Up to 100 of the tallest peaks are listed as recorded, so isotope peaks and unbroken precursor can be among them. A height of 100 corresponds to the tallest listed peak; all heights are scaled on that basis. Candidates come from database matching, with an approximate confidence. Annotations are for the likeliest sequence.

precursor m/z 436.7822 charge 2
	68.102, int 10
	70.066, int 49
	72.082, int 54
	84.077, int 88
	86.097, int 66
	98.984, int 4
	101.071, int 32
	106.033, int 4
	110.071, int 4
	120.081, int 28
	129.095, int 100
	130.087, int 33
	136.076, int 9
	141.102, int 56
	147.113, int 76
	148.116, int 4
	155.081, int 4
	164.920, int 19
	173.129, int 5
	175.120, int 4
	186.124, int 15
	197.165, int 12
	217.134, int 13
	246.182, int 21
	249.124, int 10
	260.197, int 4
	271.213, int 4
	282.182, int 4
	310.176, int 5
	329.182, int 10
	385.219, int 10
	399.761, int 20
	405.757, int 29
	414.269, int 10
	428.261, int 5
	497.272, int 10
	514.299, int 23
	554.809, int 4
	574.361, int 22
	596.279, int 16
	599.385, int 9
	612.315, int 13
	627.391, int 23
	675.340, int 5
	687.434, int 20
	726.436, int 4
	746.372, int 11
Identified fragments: y1 (147.113); y2 (246.182); y5 (574.361); y6 (687.434); b1 (186.124); b4 (514.299); b5 (627.391); y1-NH3 (130.087); b2-NH3 (282.182); b4-NH3 (497.272); a2 (271.213); a5 (599.385); int. ISQ (329.182); immonium V (72.082); immonium L/I (86.097); immonium Q (101.071); y1 13C (148.116)
Sequences that fit:
#1 [Carbamidomethyl]-KISQIVK (confidence 0.45)
#2 K[Carbamidomethyl]ISQIVK (confidence 0.40)
The doubt is over which residue is modified.

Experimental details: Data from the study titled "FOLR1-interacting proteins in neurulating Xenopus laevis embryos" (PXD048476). Origin (species): Xenopus laevis. Digest: trypsin. Tandem mass spectra were obtained on Q Exactive.